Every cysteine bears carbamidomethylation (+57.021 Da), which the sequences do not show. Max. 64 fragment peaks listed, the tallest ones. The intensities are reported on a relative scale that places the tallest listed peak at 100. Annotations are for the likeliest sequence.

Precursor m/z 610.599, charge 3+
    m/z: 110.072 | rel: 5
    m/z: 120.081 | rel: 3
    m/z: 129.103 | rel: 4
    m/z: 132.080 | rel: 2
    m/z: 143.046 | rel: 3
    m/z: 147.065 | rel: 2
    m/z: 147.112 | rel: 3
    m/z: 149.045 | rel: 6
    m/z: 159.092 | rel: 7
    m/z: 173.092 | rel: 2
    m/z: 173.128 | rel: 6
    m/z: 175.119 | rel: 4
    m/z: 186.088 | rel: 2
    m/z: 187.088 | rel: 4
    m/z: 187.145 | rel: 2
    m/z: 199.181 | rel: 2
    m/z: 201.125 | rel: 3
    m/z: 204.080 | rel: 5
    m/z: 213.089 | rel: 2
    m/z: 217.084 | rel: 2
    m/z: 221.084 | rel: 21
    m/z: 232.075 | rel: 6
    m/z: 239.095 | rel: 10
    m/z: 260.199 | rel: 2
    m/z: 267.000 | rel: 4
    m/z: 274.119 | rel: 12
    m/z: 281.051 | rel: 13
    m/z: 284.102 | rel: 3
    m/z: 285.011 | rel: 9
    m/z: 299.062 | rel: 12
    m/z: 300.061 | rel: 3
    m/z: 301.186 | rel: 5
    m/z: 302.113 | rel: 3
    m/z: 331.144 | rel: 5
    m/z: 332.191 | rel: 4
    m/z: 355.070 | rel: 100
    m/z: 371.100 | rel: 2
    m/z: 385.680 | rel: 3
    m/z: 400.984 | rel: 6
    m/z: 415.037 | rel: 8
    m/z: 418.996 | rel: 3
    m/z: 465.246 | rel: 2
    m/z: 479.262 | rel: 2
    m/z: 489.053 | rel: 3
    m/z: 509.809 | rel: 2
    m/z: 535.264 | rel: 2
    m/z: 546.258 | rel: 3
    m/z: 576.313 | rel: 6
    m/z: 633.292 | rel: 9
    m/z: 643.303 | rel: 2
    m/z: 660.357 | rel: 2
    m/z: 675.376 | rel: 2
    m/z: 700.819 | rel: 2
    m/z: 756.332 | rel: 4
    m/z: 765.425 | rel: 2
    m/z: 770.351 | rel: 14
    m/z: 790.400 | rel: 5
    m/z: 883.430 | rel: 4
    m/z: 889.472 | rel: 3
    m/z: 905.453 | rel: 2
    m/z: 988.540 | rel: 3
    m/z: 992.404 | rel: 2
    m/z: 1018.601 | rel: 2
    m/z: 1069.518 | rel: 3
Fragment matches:
imm(H) 110.072
imm(W) 159.092
y1 175.119
internal AGG 186.088
a2 274.119
b2-H2O 284.102
b2 302.113
y8++ 385.680
y10++ 535.264
y6 546.258
y7 633.292
y12++ 643.303
y13++ 700.819
y14-NH3++ 756.332
y8 770.351
y9 883.430
y10 1069.518
Likeliest peptide: DWQDSEWIHSGEAGGR
Assignment confidence: near certain
Mods: none; Chemical formula: C78H108N24O28; Monoisotopic mass: 1828.7765 Da; Cleavages seen: 9 of 15; Protein match: CD151 antigen (CD151, Q3ZBH3); Organism: Bos taurus; Stretches of unproven order: D1-W2, S5-E6, G11-G15

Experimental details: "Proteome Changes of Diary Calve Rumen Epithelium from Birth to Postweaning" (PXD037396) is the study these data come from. Taxonomy: Bos taurus. Rumen epithelium ground in liquid nitrogen, lysed in urea buffer, reduced, alkylated, acetone precipitated, trypsin digested and C18 desalted. Label-free nanoLC-MS/MS on a C18 column with a Q Exactive HF, data-dependent top-40 HCD. Experimental condition: strain: Holstein; material: rumen epithelium. Digested with trypsin. Instrument: Q Exactive HF, HCD.